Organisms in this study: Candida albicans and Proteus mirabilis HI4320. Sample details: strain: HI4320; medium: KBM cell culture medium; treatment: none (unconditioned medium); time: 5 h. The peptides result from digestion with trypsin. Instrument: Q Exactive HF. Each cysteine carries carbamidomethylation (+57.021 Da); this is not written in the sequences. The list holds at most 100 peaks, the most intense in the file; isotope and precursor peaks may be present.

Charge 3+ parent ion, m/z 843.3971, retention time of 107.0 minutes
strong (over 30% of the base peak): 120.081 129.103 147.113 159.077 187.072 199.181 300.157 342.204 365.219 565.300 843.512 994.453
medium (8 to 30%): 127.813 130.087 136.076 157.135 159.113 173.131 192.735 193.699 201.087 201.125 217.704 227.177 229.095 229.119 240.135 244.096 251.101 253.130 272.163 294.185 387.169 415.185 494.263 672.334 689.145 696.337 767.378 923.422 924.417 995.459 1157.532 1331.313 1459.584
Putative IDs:
1) DAIASVNNKEEAGFSNNAMAEAFK, probability 90%
Molecular formula: C107H166N30O39S
Neutral mass: 2527.169 Da
Ions assigned:
| m/z | ion |
|---|---|
| 147.113 | y1 |
| 294.185 | y2 |
| 365.219 | y3 |
| 494.263 | y4 |
| 565.300 | y5 |
| 696.337 | y6 |
| 767.378 | y7 |
| 187.072 | b2 |
| 300.157 | b3 |
| 129.103 | y1-H2O |
| 130.087 | y1-NH3 |
| 159.077 | a2 |
| 272.163 | a3 |
| 201.087 | internal EA |
| 229.095 | internal NN |
| 120.081 | immonium F |